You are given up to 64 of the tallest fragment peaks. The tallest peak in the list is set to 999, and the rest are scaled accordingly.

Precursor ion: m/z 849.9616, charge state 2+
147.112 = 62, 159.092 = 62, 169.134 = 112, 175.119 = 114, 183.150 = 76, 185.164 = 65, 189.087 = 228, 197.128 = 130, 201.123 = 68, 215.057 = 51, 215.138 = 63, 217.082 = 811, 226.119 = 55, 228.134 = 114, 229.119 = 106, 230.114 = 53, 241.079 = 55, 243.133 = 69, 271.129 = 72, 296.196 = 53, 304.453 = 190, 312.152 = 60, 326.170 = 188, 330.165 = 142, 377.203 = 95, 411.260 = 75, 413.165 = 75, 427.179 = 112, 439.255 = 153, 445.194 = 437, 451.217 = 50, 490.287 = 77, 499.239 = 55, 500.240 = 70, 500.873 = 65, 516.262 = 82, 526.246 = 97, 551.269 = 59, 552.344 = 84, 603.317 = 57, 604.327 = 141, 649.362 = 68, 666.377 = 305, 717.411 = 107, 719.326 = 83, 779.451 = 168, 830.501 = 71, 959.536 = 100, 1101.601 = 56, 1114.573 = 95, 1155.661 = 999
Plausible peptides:
1. SELDVPVEILNITEK	99%
Modifications: none | Formula: C75H127N17O27 | Theoretical neutral mass: 1697.9087 Da | Precursor error: -0.0 ppm | Explained intensity: 72% | Cleavages seen: 11 of 14 | Source protein: Protein strawberry notch homolog 1 (SBNO1, A3KN83) | Location: 911-925 | Organism: Homo sapiens | Measured neutral mass: 1697.909 Da | Order not shown by the fragments: S1-E2, P6-V7, T13-E14
Assigned peaks: {"y1": 147.112, "int VP-CO": 169.134, "a2": 189.087, "int VP": 197.128, "int LD-CO": 201.123, "int IT": 215.138, "b2": 217.082, "int LN": 228.134, "int LD": 229.119, "int EL": 243.133, "int VPV": 296.196, "b3-H2O": 312.152, "int PVE": 326.170, "b3": 330.165, "y3": 377.203, "b4-H2O": 427.179, "int PVEI": 439.255, "b4": 445.194, "y4": 490.287, "b5-H2O": 526.246, "y5": 604.327, "int PVEILN": 666.377, "y6": 717.411, "y7": 830.501, "y8": 959.536, "y10": 1155.661}

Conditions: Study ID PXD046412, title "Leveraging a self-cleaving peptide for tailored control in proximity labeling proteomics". The sample was prepared from Homo sapiens. The study tests a T2A self-cleaving peptide and a non-cleavable mutant as matched controls for TurboID proximity labeling, so that the protein of interest is present in both experimental and control setups. It is applied to find interactors of the glucocorticoid receptor and the SARS-CoV-2 nucleocapsid and NSP7 proteins in doxycycline-inducible human cells. The sample: material: cells; extract: streptavidin pull-down of biotinylated proteins. The protease here was trypsin. Instrument used: Q Exactive HF. Fragment m/z values are singly charged equivalents where a charge could be assigned, and as recorded otherwise.